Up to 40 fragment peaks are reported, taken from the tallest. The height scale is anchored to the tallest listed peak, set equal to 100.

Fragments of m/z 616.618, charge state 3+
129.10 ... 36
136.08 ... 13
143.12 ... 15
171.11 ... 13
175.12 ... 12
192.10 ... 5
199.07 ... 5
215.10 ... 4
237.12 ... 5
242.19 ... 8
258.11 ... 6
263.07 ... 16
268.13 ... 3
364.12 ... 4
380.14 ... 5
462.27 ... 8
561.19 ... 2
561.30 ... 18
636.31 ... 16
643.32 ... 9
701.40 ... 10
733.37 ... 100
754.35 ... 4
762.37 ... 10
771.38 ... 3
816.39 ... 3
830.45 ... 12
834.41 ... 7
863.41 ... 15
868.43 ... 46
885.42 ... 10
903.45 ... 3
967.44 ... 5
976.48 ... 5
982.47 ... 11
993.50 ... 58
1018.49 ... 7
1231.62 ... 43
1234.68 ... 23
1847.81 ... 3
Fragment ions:
- 175.12: y(1) +R
- 462.27: y(4) +STV
- 636.31: y(5) +C[Propionamide]
- 733.37: y(6) +P
- 834.41: y(7) +T
- 1018.49: y(9) +PS
- 171.11: b(2) +AV
- 816.39: y(7)-H2O
- 143.12: a(2)
- 242.19: a(3)
Proposed sequence: AVVDNTDDPSTPC[Propionamide]STVR (prob. 0.40); or something else (prob. 0.60)
Measured neutral mass: 1846.832 Da

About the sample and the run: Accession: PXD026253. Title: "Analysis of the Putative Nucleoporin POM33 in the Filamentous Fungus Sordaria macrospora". The sample was prepared from Sordaria macrospora. Proteins were subjected to digestion with trypsin. Analysis was carried out on Q Exactive HF. Processing: isotope clusters collapsed and converted to charge 1; other peaks left as measured.